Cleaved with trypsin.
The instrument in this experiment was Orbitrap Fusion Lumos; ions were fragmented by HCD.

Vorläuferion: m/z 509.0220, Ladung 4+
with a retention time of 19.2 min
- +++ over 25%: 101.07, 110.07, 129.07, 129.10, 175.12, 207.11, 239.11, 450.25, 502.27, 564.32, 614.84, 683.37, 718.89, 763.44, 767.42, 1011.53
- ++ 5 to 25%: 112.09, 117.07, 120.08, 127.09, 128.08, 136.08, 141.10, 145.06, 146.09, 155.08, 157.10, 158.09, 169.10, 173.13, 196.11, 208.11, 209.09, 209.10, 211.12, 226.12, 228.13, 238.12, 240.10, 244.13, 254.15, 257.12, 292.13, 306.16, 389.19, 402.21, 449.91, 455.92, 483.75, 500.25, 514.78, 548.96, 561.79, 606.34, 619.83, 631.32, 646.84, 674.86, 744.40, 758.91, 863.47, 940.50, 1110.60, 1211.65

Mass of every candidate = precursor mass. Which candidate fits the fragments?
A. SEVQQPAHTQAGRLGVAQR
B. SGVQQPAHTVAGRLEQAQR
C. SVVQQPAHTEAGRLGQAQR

B
Count the b and y ions that match: 2 for A, 14 for B and 2 for C.

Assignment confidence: 0.99
Assignments: 101.07 = Imm-Q; 110.07 = Imm-H; 112.09 = Imm-R-17; 117.07 = a2; 129.07 = int. AG; 129.10 = int. GV-28; 141.10 = int. PA-28; 145.06 = b2; 157.10 = int. GV; 158.09 = y1-17; 169.10 = int. PA; 175.12 = y1; 209.10 = int. AH; 211.12 = int. HT-28; 226.12 = b3-18; 228.13 = int. VQ; 239.11 = int. HT; 244.13 = b3; 257.12 = int. QQ; 306.16 = int. PAH; 455.92 = y12^3; 500.25 = b5; 502.27 = y4; 514.78 = y9^2; 564.32 = y10^2; 614.84 = y11^2; 631.32 = y5; 674.86 = y12-17^2; 683.37 = y12^2; 718.89 = y13^2; 744.40 = y6; 758.91 = y14-17^2; 767.42 = y14^2; 940.50 = y8-17; 1011.53 = y9-17; 1110.60 = y10-17; 1211.65 = y11-17